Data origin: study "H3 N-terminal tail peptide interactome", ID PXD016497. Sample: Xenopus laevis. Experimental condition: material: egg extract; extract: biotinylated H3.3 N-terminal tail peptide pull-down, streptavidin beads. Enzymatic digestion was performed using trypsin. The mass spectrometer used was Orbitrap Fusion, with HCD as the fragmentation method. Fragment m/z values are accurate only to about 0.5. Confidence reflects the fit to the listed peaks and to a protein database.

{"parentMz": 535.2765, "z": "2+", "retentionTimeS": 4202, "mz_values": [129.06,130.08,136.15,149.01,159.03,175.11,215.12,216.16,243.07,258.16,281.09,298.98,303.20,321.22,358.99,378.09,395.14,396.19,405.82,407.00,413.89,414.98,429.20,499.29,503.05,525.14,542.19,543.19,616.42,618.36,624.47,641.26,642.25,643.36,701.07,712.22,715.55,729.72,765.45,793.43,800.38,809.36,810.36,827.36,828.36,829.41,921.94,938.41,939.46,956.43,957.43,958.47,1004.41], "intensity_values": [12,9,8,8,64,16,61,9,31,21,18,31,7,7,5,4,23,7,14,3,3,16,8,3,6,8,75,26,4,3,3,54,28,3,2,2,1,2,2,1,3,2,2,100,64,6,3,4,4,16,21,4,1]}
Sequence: LEWVFGYR, confident
Mods: none | Chemical formula: C53H72N12O12 | Calculated monoisotopic mass: 1068.5393 Da | Error: -0.8 ppm | Share of listed intensity explained: 72% | Cleavages seen: 6 of 7 | Measured neutral mass: 1068.538 Da | Order not fixed by the main ion series: G6-Y7
Fragment ions:
ion	m/z
Imm-Y	136.15
Imm-W	159.03
y1	175.11
a2	215.12
b2	243.07
y3-NH3	378.09
y3	395.14
y3 13C	396.19
b3	429.20
y4-NH3	525.14
y4	542.19
y4 13C	543.19
y5	641.26
y5 13C	642.25
y6-H2O	809.36
y6-NH3	810.36
y6	827.36
y6 13C	828.36
y7-H2O	938.41
y7-NH3	939.46
y7	956.43